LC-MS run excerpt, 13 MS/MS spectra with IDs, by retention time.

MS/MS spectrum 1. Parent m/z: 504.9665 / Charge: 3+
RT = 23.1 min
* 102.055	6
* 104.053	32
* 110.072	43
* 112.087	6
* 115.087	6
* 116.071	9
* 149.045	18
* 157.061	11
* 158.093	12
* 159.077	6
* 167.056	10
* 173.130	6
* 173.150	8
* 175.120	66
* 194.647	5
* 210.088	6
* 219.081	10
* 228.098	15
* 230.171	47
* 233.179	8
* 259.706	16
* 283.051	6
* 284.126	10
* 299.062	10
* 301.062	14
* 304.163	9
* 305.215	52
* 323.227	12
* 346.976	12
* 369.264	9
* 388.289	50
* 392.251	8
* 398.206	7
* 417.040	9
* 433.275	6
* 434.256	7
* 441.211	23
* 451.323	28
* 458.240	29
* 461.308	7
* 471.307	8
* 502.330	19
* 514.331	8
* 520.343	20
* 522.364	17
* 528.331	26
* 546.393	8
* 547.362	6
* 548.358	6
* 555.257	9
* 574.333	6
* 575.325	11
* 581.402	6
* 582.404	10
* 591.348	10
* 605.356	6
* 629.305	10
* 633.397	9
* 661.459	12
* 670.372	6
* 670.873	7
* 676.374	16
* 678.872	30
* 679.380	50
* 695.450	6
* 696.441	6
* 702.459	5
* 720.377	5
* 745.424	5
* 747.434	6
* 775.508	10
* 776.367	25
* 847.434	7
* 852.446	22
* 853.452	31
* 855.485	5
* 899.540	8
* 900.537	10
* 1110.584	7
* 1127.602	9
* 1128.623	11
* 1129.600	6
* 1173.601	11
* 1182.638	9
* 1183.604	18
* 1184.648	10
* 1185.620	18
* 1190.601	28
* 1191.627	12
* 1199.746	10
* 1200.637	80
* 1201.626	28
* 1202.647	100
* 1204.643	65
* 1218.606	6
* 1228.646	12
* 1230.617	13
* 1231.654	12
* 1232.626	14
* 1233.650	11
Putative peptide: (tmtpro)-K(tmtpro)FGNPGER
How sure: probable
Mass error: +4.7 ppm
Backbone bonds with an ion: 6 of 7
Species: Mus musculus
Peaks accounted for: 102.055 imm. E, 112.087 imm. R-NH3, 158.093 y1-NH3, 175.120 y1, 304.163 y2, 305.215 tag ion, 369.264 b1++, 441.211 y4-NH3, 458.240 y4, 471.307 b3++, 528.331 b4++, 555.257 y5-NH3, 605.356 b6++, 629.305 y6, 776.367 y7

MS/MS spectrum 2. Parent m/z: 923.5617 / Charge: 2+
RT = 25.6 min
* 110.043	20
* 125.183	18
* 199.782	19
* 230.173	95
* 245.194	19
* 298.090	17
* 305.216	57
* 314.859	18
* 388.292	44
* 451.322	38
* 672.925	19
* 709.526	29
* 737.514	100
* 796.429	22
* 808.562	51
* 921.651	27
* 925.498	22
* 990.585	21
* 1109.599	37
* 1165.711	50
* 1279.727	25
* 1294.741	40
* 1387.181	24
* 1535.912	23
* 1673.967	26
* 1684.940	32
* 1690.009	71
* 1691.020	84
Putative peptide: (tmtpro)-K(tmtpro)ALEDETK(tmtpro)
How sure: confident
Mass error: +3.2 ppm
Backbone bonds with an ion: 7 of 7
Species: Mus musculus
Peaks accounted for: 305.216 tag ion, 451.322 y1, 709.526 a1, 737.514 b1, 796.429 y4, 808.562 b2, 921.651 b3, 925.498 y5, 1109.599 y7, 1165.711 b5, 1294.741 b6

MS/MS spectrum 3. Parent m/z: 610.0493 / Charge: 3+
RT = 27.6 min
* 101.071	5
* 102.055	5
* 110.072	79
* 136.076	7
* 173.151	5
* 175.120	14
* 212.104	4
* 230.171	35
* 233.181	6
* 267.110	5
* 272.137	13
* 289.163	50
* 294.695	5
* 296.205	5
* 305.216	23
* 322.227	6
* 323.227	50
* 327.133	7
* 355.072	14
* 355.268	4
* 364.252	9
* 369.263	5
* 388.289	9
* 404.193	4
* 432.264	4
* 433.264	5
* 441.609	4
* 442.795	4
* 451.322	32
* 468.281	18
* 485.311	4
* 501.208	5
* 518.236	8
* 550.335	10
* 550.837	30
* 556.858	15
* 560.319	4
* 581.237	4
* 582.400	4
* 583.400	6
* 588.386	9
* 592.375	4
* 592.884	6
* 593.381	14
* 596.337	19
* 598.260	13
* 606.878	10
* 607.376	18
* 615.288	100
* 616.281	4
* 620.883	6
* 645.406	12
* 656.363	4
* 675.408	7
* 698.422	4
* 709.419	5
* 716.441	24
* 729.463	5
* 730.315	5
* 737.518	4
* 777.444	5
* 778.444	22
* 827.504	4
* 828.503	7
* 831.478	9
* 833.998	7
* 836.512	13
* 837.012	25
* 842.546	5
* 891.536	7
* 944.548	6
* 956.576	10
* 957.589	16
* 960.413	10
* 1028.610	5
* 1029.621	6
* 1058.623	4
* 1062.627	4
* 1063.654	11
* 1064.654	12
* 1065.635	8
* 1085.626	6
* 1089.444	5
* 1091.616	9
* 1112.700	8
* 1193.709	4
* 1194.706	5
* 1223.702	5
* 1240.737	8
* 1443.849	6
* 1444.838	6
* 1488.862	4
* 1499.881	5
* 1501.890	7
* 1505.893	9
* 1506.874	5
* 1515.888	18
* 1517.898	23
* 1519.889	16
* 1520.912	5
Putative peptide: (tmtpro)-K(tmtpro)FLDAGHK(tmtpro)
How sure: confident
Mass error: +4.0 ppm
Backbone bonds with an ion: 7 of 7
Species: Mus musculus
Peaks accounted for: 110.072 imm. H, 294.695 y2++, 305.216 tag ion, 369.263 b1++, 442.795 b2++, 451.322 y1, 556.858 b4++, 588.386 y2, 592.375 b5++, 620.883 b6++, 645.406 y3, 716.441 y4, 737.518 b1, 831.478 y5, 944.548 y6, 1091.616 y7, 1112.700 b4, 1240.737 b6

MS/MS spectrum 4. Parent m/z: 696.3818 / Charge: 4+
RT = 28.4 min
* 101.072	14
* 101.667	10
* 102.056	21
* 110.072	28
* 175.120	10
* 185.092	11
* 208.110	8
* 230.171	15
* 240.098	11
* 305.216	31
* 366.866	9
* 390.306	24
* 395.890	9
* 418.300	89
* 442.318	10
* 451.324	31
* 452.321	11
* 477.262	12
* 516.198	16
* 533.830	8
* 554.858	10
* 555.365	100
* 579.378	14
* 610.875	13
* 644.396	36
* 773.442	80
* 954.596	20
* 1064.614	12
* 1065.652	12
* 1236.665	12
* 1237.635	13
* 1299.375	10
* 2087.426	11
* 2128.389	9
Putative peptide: (tmtpro)-LPEEPSSEDEQQPEK(tmtpro)K(tmtpro)
How sure: probable
Mass error: +4.6 ppm
Backbone bonds with an ion: 6 of 15
Species: Mus musculus
Peaks accounted for: 101.072 imm. Q, 102.056 imm. E, 185.092 int. PS, 305.216 tag ion, 390.306 a1, 418.300 b1, 442.318 y2++, 451.324 y1, 516.198 int. PSSED, 555.365 y4++, 610.875 y5-NH3++, 644.396 b3, 773.442 b4

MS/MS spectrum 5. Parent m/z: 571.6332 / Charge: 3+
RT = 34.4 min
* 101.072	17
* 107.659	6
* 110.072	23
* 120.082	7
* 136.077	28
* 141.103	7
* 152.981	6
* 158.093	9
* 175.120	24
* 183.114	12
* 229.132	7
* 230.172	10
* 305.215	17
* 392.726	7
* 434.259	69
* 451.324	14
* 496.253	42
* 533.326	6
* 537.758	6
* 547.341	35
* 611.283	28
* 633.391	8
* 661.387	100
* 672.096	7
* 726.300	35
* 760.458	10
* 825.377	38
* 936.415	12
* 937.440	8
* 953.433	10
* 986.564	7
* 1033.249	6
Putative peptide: (tmtpro)-ELNVQVDDSYAR
How sure: confident
Mass error: +4.4 ppm
Backbone bonds with an ion: 9 of 11
Species: Mus musculus
Peaks accounted for: 101.072 imm. Q, 136.077 imm. Y, 158.093 y1-NH3, 175.120 y1, 229.132 y2-NH3, 305.215 tag ion, 434.259 b1, 496.253 y4, 547.341 b2, 611.283 y5, 633.391 a3, 661.387 b3, 726.300 y6, 760.458 b4, 825.377 y7, 936.415 y8-NH3, 953.433 y8

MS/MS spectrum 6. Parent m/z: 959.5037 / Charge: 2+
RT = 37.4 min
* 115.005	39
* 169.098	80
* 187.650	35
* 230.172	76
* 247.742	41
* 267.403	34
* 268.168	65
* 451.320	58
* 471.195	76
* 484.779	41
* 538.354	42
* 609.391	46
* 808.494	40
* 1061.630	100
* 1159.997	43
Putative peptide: (ac)-MEPAVESAPVGAQASK(tmtpro)
How sure: probable
Mass error: +4.7 ppm
Backbone bonds with an ion: 6 of 15
Peaks accounted for: 169.098 int. PA, 268.168 int. PAV, 451.320 y1, 471.195 b4, 538.354 y2, 609.391 y3, 808.494 y5, 1061.630 y8

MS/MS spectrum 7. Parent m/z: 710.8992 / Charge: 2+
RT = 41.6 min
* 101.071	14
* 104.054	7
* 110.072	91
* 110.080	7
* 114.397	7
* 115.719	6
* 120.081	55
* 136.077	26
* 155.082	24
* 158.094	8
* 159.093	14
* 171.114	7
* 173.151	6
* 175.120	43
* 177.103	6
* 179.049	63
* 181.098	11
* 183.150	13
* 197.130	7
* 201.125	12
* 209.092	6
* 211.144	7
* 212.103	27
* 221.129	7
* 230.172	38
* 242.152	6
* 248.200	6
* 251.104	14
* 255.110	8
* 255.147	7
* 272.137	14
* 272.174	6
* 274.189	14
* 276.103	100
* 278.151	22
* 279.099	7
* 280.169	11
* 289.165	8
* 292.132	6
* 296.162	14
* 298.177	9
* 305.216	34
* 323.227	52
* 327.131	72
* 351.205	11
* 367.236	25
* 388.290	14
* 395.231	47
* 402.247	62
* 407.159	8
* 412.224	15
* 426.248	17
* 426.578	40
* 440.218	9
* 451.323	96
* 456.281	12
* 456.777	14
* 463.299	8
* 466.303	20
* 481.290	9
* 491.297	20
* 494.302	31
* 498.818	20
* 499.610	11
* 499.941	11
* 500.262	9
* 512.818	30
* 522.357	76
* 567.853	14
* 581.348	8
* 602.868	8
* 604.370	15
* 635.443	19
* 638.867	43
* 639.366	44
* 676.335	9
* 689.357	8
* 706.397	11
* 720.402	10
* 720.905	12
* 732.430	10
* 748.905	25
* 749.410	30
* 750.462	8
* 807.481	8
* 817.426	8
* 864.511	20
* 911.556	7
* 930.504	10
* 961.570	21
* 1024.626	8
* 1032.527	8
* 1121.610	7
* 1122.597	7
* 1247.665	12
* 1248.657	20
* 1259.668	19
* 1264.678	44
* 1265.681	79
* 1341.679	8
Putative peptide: (tmtpro)-WLQATDLNR
How sure: probable
Mass error: +3.1 ppm
Backbone bonds with an ion: 6 of 8
Species: Mus musculus
Peaks accounted for: 101.071 imm. Q, 158.094 y1-NH3, 159.093 imm. W, 175.120 y1, 272.137 y2-NH3, 289.165 y2, 305.216 tag ion, 402.247 y3, 463.299 a1, 491.297 b1, 604.370 b2, 689.357 y6, 732.430 b3, 817.426 y7, 930.504 y8

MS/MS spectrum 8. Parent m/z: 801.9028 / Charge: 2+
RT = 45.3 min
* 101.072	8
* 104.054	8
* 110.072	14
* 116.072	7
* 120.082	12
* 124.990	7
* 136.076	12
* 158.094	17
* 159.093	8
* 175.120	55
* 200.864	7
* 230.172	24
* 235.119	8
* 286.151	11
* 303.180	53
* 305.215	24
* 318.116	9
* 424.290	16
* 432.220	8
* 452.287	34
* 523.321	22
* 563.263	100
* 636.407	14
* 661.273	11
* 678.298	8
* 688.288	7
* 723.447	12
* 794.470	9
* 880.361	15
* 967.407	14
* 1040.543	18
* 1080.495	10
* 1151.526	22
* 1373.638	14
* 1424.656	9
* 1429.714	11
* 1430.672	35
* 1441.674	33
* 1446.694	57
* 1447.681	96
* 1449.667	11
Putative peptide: (tmtpro)-FALSAMDMEQR
How sure: confident
Mass error: +2.7 ppm
Backbone bonds with an ion: 10 of 10
Species: Mus musculus
Peaks accounted for: 101.072 imm. Q, 104.054 imm. M, 120.082 imm. F, 158.094 y1-NH3, 175.120 y1, 286.151 y2-NH3, 303.180 y2, 305.215 tag ion, 318.116 int. AMD, 424.290 a1, 432.220 y3, 452.287 b1, 523.321 b2, 563.263 y4, 636.407 b3, 661.273 y5-NH3, 678.298 y5, 723.447 b4, 794.470 b5, 880.361 y7, 967.407 y8, 1040.543 b7, 1080.495 y9, 1151.526 y10

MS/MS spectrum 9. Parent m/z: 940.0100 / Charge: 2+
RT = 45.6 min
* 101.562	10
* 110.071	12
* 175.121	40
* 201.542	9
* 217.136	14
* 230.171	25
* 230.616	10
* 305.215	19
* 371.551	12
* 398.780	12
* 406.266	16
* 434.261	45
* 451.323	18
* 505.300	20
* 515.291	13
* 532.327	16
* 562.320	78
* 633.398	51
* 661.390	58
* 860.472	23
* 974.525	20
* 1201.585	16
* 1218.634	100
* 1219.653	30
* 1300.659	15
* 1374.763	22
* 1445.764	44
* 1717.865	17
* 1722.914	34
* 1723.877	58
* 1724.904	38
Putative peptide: (tmtpro)-EAGVPFGGPGSSPFLR
How sure: probable
Mass error: +5.0 ppm
Backbone bonds with an ion: 7 of 15
Species: Mus musculus
Peaks accounted for: 175.121 y1, 305.215 tag ion, 406.266 a1, 434.261 b1, 505.300 b2, 532.327 y4, 562.320 b3, 633.398 a4, 661.390 b4, 860.472 y8, 1218.634 y12, 1445.764 y15

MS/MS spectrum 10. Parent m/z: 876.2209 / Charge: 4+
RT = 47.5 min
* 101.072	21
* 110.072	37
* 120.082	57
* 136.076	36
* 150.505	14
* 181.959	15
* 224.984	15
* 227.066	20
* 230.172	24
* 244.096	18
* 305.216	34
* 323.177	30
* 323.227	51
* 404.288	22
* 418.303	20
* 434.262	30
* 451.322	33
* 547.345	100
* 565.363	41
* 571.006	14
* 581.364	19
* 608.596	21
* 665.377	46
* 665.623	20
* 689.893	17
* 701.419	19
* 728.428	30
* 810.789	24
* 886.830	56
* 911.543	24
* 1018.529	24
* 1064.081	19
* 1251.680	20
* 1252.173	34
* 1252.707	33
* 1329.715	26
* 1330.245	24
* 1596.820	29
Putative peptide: (tmtpro)-ELPGSTELTGSTNLITHYNLEQAYNK(tmtpro)
How sure: probable
Mass error: +7.4 ppm
Backbone bonds with an ion: 7 of 25
Species: Mus musculus
Peaks accounted for: 101.072 imm. Q, 110.072 imm. H, 136.076 imm. Y, 305.216 tag ion, 434.262 b1, 451.322 y1, 547.345 b2, 565.363 y2, 701.419 b4, 728.428 y3, 1018.529 b7

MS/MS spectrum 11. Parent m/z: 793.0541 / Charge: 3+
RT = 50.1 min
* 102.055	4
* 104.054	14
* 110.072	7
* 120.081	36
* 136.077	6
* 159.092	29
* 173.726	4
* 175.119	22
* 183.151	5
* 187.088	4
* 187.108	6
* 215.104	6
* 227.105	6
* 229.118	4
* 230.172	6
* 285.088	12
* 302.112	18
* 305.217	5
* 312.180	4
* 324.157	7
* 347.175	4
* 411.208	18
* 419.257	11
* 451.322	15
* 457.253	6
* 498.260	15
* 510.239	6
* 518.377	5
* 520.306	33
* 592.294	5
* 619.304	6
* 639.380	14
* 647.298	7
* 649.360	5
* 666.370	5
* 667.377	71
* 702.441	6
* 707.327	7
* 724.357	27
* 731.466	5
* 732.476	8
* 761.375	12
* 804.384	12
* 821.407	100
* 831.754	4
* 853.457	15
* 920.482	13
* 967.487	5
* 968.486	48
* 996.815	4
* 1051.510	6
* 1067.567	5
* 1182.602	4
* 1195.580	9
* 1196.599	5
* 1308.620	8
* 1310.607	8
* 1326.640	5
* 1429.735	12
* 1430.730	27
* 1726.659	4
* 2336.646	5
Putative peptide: (tmtpro)-NTFWDVDGSMVPPEWHR
How sure: confident
Mass error: +5.2 ppm
Backbone bonds with an ion: 14 of 16
Species: Mus musculus
Peaks accounted for: 102.055 imm. E, 104.054 imm. M, 110.072 imm. H, 120.081 imm. F, 159.092 imm. W, 175.119 y1, 187.108 int. DV-CO, 215.104 int. DV, 227.105 int. PE, 305.217 tag ion, 312.180 y2, 324.157 int. PPE, 411.208 y6++, 419.257 b1, 498.260 y3, 510.239 int. PPEW, 520.306 b2, 639.380 a3, 647.298 y11-NH3++, 649.360 b3-H2O, 667.377 b3, 707.327 y5-NH3, 724.357 y5, 804.384 y6-NH3, 821.407 y6, 853.457 b4, 920.482 y7, 968.486 b5, 1051.510 y8, 1067.567 b6, 1182.602 b7, 1195.580 y10, 1308.620 b9-H2O, 1310.607 y11, 1326.640 b9

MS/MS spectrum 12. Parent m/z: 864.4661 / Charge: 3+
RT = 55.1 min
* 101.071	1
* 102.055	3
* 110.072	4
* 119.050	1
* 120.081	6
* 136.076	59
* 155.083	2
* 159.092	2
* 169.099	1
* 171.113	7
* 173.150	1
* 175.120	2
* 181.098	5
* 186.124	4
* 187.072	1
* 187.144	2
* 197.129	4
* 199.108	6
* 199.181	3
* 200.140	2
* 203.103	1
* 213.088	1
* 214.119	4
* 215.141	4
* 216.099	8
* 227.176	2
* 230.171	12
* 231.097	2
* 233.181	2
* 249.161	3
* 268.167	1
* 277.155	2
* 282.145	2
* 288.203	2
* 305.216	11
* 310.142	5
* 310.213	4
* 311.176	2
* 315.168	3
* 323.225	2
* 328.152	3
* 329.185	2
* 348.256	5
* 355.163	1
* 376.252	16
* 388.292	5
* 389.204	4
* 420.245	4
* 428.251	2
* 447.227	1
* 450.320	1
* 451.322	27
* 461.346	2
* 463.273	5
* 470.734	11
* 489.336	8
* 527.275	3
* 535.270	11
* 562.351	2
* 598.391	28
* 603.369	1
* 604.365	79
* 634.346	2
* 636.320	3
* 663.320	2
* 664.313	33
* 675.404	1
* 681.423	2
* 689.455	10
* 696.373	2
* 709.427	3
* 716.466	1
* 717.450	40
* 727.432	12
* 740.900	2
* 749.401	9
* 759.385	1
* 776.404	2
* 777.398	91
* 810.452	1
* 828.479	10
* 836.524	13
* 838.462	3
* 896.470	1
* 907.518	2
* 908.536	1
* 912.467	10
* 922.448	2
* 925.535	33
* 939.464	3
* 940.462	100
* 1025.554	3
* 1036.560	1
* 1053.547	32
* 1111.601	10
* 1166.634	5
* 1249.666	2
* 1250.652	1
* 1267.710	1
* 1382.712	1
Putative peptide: (tmtpro)-DDELYILTNVGEPTEFK(tmtpro)
How sure: confident
Mass error: +3.9 ppm
Backbone bonds with an ion: 13 of 16
Species: Mus musculus
Peaks accounted for: 102.055 imm. E, 120.081 imm. F, 136.076 imm. Y, 171.113 int. PT-CO, 181.098 int. PT-H2O, 186.124 int. NV-CO, 187.072 int. GE, 187.144 int. LT-CO, 197.129 int. LT-H2O, 199.108 int. PT, 199.181 int. IL-CO, 203.103 int. TE-CO, 213.088 int. TE-H2O, 214.119 int. NV, 215.141 int. LT, 216.099 int. TN, 227.176 int. IL, 231.097 int. TE, 249.161 int. LY-CO, 277.155 int. LY, 305.216 tag ion, 310.142 int. EPT-H2O, 315.168 int. TNV, 328.152 int. EPT, 329.185 int. LTN, 420.245 b1, 428.251 int. LTNV, 451.322 y1, 463.273 y5++, 535.270 b2, 598.391 y2, 636.320 a3, 664.313 b3, 709.427 y3-H2O, 727.432 y3, 749.401 a4, 759.385 b4-H2O, 777.398 b4, 828.479 y4, 907.518 y5-H2O, 912.467 a5, 922.448 b5-H2O, 925.535 y5, 940.462 b5, 1025.554 a6, 1036.560 y6-H2O, 1053.547 b6, 1111.601 y7, 1166.634 b7, 1249.666 b8-H2O

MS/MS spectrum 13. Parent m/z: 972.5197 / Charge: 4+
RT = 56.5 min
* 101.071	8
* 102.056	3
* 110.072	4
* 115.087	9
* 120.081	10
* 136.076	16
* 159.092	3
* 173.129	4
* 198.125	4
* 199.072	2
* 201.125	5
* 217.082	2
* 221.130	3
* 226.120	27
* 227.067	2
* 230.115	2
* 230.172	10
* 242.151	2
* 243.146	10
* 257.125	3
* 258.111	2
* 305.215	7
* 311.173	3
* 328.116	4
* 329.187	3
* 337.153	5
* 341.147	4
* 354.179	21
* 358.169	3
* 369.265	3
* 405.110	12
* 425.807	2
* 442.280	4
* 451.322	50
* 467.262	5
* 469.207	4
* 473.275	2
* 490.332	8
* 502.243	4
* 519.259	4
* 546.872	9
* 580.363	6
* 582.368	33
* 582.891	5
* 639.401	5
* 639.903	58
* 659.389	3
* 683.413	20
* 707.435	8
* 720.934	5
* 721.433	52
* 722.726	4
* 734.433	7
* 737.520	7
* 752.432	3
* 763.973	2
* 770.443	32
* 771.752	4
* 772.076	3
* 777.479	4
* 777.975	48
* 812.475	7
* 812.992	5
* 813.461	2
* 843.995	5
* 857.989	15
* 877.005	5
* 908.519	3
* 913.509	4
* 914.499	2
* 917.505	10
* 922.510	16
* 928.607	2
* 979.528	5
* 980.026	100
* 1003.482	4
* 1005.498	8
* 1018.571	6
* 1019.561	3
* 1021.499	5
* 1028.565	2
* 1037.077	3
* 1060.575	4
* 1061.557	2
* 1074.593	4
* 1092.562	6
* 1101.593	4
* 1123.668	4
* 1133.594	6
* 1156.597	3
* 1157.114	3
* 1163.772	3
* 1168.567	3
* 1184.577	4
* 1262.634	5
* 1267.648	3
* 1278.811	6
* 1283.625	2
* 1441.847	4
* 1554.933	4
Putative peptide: (tmtpro)-K(tmtpro)LELADYLC(cam)EDPQQLSLEDTFSTMK(tmtpro)
How sure: confident
Mass error: +7.6 ppm
Backbone bonds with an ion: 22 of 24
Species: Mus musculus
Peaks accounted for: 101.071 imm. Q, 102.056 imm. E, 120.081 imm. F, 136.076 imm. Y, 173.129 int. LS-CO, 198.125 int. PQ-CO, 199.072 int. DT-H2O, 201.125 int. LS, 217.082 int. DT, 226.120 int. PQ, 242.151 int. QL, 257.125 int. QQ, 305.215 tag ion, 341.147 int. DPQ, 354.179 int. PQQ, 369.265 b1++, 405.110 int. C(cam)ED, 425.807 b2++, 451.322 y1, 467.262 int. PQQL, 469.207 int. DPQQ, 490.332 b3++, 546.872 b4++, 582.368 y2, 639.903 b6++, 683.413 y3, 721.433 b7++, 737.520 b1, 752.432 y4-H2O, 770.443 y4, 777.975 b8++, 857.989 b9++, 913.509 b10-H2O++, 917.505 y5, 922.510 b10++, 980.026 b11++, 1018.571 y6, 1019.561 b12-H2O++, 1028.565 b12++, 1092.562 b13++, 1133.594 y7, 1156.597 b14++, 1163.772 b5, 1262.634 y8, 1278.811 b6, 1441.847 b7, 1554.933 b8

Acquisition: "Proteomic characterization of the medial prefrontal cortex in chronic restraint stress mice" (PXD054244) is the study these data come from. The sample derives from Mus musculus. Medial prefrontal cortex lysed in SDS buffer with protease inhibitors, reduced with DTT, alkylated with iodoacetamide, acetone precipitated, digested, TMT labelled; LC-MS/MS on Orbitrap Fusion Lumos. The peptides come from proteins digested with trypsin. Acquisition instrument: Orbitrap Fusion Lumos.